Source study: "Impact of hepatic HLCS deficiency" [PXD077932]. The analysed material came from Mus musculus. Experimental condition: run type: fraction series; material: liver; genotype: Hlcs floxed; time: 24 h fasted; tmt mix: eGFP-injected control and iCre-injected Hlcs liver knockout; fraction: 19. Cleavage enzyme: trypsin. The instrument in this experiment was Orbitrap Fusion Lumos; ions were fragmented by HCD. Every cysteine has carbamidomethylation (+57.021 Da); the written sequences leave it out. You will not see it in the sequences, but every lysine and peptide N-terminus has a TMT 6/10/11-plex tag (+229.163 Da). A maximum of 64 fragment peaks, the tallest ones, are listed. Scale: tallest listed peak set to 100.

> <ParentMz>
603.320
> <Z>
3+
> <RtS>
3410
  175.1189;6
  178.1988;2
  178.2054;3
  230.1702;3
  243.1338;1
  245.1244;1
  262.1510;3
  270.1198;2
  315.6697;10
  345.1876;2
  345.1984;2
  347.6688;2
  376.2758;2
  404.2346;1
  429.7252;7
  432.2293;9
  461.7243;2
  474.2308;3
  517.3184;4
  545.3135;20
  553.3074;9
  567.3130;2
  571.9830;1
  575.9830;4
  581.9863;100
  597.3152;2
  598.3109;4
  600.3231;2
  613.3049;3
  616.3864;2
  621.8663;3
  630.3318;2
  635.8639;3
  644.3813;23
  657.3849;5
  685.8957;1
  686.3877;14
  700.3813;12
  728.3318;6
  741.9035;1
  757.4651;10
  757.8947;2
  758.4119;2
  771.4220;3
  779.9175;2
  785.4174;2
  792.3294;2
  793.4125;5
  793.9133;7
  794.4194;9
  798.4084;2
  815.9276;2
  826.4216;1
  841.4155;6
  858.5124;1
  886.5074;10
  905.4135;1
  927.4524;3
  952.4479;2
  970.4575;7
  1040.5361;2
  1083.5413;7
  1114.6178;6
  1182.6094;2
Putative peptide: DSIVLELDREM[Oxidation]SR
Probability: 0.99
Modified residues: oxidation on M11
Molecular formula: C72[13C]4H131N20[15N]O27S
Monoisotopic mass: 1806.9349 Da
Matched intensity: 66%
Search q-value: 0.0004
From protein: Coatomer subunit epsilon (Cope, O89079)
Neutral mass: 1806.938 Da
Fragment annotation:
175.1189	y1
262.1510	y2
347.6688	y5²⁺
461.7243	y7²⁺
345.1984	b1
432.2293	b2
545.3135	b3
644.3813	b4
757.4651	b5
886.5074	b6
1114.6178	b8
635.8639	b9²⁺
700.3813	b10²⁺
245.1244	y2-NH3
345.1876	y3-CH4SO
474.2308	y4-CH4SO
630.3318	y5-CH4SO
315.6697	y5-CH4SO²⁺
792.3294	y6-NH3
905.4135	y7-NH3
429.7252	y7-CH4SO²⁺
404.2346	a2
517.3184	a3
616.3864	a4
858.5124	a6
581.9863	p-CH4SO³⁺
597.3152	p-H2O³⁺
230.1702	cleaved tag